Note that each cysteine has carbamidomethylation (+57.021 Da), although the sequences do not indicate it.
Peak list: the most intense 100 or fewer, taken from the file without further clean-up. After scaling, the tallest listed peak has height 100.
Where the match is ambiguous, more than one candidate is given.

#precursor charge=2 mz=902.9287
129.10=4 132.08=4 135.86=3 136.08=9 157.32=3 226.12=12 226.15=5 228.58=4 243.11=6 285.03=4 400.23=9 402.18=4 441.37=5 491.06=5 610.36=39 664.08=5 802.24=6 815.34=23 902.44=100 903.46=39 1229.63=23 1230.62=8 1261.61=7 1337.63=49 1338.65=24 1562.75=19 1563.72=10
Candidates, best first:
  NQPQPEASGGNDPIPQR (good, 90%)
Theoretical neutral mass: 1803.8500 Da | Bond coverage: 4 of 16 | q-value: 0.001 | From protein: non-specific serine/threonine protein kinase (MEDL_2396, A0A8S3PSU3) | Residues: 1619-1635 | Order not shown by the fragments: N1-Q2, P3-Q4, P5-D12, P13-I14, P15-R17
Peak assignments: 1337.63 [y13], 610.36 [y5], 1338.65 [y13 isotope], 1562.75 [y15], 226.12 [int QP], 400.23 [y3], 243.11 [b2]

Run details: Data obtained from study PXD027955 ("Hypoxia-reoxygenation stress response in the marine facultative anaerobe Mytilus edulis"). Species: Mytilus edulis. Recorded for this sample: material: digestive gland mitochondria; extract: phosphoprotein enrichment; treatment: hypoxia-reoxygenation (10 min anoxia, 15 min reoxygenation). Proteins were digested with trypsin. Spectrometer: Q Exactive.